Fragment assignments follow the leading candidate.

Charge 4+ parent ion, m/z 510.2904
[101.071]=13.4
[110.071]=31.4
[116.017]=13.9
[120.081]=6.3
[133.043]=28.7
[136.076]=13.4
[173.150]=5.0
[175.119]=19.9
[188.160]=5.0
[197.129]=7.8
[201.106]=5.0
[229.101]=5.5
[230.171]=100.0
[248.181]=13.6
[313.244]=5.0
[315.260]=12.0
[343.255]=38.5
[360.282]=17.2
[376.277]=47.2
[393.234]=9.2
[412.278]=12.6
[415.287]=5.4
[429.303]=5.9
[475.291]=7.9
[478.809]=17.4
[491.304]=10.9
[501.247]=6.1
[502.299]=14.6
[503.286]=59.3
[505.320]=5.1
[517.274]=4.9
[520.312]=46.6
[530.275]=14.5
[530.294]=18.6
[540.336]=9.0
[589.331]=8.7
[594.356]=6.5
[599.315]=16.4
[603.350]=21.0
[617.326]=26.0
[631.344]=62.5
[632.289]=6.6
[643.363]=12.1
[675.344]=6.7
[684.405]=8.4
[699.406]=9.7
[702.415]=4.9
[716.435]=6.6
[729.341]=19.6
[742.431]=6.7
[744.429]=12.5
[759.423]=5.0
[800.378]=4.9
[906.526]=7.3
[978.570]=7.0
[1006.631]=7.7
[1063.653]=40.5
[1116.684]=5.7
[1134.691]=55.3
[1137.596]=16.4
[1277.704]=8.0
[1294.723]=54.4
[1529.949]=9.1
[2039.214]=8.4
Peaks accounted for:
| m/z | ion |
|---|---|
| 376.277 | y1 |
| 491.304 | y2 |
| 1006.631 | y5 |
| 1063.653 | y6 |
| 1134.691 | y7 |
| 1294.723 | y8 |
| 343.255 | b1 |
| 503.286 | b2 |
| 631.344 | b3 |
| 744.429 | b4 |
| 1116.684 | y7-H2O |
| 1277.704 | y8-NH3 |
| 315.260 | a1 |
| 475.291 | a2 |
| 603.350 | a3 |
| 716.435 | a4 |
| 415.287 | int GK[+229.1629] |
| 101.071 | imm. Q |
| 133.043 | imm. C(cam) |
| 230.171 | cleaved tag |
Candidates:
1) [+229.1629]-LC[+57.0215]QLC[+57.0215]AGK[+229.1629]GTDK[+229.1629], secure
Chemical formula: C78[13C]12H155N20[15N]3O25S2
Calculated monoisotopic mass: 2037.1320 Da
Explained intensity: 54%
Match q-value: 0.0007
Protein: Serotransferrin (TF, Q29443)
Position in protein: 188-199
Residues whose order the peaks leave open: K8-T10

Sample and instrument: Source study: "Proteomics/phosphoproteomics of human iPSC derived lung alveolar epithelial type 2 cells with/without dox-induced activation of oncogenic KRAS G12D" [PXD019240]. The material is from Homo sapiens. The sample: strain: iPSC line with NKX2-1 GFP and SFTPC tdTomato reporters; material: iPSC-derived alveolar epithelial type 2 cells; genotype: doxycycline-inducible KRAS G12D in AAVS1; extract: whole proteome; tmt mix: doxycycline vs vehicle. Protease: trypsin. Instrument | Q Exactive HF-X. Note that fragments of known charge are reported as if singly charged.